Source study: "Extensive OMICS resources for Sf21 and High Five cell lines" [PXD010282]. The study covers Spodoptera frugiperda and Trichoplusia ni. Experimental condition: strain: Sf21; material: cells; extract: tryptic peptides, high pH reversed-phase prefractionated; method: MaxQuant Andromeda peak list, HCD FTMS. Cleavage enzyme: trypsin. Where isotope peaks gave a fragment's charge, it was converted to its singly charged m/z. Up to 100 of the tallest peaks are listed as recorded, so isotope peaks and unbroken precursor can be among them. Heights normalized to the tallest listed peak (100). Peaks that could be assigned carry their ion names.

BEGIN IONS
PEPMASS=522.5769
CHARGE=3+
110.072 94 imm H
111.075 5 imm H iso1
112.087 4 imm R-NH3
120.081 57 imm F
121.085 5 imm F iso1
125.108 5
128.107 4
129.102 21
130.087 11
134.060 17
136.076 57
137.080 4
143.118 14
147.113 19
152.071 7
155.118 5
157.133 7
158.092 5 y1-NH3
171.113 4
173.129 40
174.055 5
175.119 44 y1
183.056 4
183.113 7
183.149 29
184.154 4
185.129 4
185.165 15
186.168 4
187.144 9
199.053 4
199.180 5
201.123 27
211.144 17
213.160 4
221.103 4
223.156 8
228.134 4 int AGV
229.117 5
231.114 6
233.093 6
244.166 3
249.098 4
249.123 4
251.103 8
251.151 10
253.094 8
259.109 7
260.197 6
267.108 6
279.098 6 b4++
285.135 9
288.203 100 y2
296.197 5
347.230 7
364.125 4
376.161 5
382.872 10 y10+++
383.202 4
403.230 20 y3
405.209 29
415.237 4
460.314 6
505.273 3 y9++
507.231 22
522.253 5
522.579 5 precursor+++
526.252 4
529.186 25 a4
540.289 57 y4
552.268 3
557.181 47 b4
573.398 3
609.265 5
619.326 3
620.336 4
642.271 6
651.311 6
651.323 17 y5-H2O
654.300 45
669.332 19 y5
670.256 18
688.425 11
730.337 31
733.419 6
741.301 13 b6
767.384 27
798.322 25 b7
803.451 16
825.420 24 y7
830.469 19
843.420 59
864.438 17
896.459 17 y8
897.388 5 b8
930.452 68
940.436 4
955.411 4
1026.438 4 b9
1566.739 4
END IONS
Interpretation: C[Pyro-carbamidomethyl]EFHLAGVEHDIR
Confidence: likely
Neutral mass: 1564.709 Da